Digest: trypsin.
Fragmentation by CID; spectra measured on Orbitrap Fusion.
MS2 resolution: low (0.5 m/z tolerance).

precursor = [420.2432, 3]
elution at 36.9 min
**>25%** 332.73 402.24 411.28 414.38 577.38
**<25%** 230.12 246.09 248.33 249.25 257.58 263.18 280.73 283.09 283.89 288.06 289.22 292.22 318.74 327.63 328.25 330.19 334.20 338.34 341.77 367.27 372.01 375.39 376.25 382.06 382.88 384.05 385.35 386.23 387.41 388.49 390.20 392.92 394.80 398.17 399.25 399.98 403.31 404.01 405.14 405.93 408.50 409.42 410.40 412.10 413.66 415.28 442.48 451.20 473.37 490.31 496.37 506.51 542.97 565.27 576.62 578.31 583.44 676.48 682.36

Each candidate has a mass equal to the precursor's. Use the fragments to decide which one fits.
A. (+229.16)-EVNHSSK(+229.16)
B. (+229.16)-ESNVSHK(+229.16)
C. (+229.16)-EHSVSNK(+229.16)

The answer is (+229.16)-EHSVSNK(+229.16), option C. Per candidate, the matched b and y ions number 3 for A, 4 for B and 17 for C.

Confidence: high
Fragment assignments:
414.38 parent-H2O 3+
577.38 y3
332.73 b4-H2O 2+
385.35 b5 2+
341.77 b4 2+
292.22 b3 2+
376.25 y1
490.31 y2
496.37 b2
578.31 y3 iso1
565.27 b3-H2O
682.36 b4
676.48 y4